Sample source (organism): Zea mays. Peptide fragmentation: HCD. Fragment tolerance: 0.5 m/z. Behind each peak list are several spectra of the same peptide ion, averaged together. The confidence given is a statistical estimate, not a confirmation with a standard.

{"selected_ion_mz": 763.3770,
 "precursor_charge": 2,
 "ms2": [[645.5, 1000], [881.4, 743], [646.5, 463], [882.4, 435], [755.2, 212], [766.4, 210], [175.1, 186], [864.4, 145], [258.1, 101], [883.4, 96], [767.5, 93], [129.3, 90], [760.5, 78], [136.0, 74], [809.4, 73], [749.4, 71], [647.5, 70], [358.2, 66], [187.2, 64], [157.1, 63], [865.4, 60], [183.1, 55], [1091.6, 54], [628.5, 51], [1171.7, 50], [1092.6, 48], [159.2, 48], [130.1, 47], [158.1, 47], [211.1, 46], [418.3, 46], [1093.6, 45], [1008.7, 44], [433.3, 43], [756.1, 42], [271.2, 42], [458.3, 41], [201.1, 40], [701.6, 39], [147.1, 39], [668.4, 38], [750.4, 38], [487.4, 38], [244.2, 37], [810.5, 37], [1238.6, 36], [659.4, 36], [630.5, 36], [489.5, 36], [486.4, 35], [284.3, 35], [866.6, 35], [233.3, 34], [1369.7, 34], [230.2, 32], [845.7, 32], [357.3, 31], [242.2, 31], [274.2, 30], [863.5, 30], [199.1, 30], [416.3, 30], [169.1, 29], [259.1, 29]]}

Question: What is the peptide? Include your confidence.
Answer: RFESMDDPLFLR, probability 0.99

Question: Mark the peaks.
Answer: 129.3 -> a1; 157.1 -> y1-H2O; 175.1 -> y1; 271.2 -> y2-NH3; 416.3 -> b3-NH3; 418.3 -> y3-NH3; 433.3 -> b3; 628.5 -> y5-NH3; 645.5 -> y5; 646.5 -> y5 isotope; 749.4 -> b6-NH3; 750.4 -> b6-NH3 isotope; 755.2 -> precursor-NH3++; 760.5 -> y6; 766.4 -> b6; 767.5 -> b6 isotope; 863.5 -> b7-H2O; 864.4 -> b7-NH3; 865.4 -> b7-NH3 isotope; 881.4 -> b7; 882.4 -> b7 isotope; 1091.6 -> b9; 1238.6 -> b10; 1369.7 -> y11

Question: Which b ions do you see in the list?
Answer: b3, b6, b7, b9 and b10.

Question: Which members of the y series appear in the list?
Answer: y1, y5, y6 and y11.

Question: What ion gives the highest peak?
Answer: Peak m/z 645.5 -> y5: the last 5 residues (PLFLR), charge 1+.